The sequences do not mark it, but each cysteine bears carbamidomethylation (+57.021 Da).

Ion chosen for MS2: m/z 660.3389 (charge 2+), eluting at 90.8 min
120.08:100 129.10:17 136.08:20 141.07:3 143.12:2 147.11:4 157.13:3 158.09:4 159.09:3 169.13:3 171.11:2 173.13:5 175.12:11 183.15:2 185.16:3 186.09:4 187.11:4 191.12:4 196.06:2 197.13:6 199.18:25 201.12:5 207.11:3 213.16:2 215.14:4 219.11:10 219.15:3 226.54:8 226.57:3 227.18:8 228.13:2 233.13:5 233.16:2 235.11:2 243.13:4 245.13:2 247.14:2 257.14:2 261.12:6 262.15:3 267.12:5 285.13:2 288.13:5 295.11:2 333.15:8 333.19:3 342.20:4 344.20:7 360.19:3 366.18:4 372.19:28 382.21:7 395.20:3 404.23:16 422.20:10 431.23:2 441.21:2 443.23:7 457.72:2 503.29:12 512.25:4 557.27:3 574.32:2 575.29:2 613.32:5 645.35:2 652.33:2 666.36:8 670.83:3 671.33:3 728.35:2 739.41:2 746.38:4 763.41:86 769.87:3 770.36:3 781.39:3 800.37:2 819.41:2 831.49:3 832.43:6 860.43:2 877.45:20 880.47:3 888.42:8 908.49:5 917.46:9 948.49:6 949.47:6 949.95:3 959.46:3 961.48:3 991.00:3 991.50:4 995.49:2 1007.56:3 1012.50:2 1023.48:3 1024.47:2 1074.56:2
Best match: (pyro)-QLFANPYVAASR, 99%
Modifications: cyclisation to pyroglutamate on the N-terminus
Formula: C61H90N16O17
Calculated mass: 1318.6670 Da
Intensity explained: 59%
Bonds covered: 8 of 11
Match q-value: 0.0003
From protein: Acetyl-CoA carboxylase, carboxyltransferase component (Subunits alpha and beta) (Ferpe_1626, H9UDU2)
Protein positions: 463-474
Species: Fervidobacterium pennivorans
Residues whose order the peaks leave open: Q1-F3
Peak identities:
175.12 → y1
262.15 → y2
404.23 → y4
503.29 → y5
666.36 → y6
763.41 → y7
382.21 → y7^2
877.45 → y8
948.49 → y9
372.19 → b3
443.23 → b4
557.27 → b5
158.09 → y1-NH3
245.13 → y2-NH3
746.38 → y7-NH3
860.43 → y8-NH3
207.11 → b2-H2O
800.37 → b7-NH3
197.13 → a2
344.20 → a3
143.12 → internal VA-CO
171.11 → internal VA
186.09 → internal AN
191.12 → internal FA-CO
219.11 → internal FA
233.13 → internal PY-CO
261.12 → internal PY
360.19 → internal PYV
431.23 → internal PYVA
120.08 → immonium F
136.08 → immonium Y

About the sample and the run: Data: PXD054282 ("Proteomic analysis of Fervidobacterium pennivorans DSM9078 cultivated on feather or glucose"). Sample origin: Fervidobacterium pennivorans DSM 9078. Sample conditions: strain: DSM 9078; genome: CP003260. Protein cleavage by trypsin. Acquired on Orbitrap Exploris 480.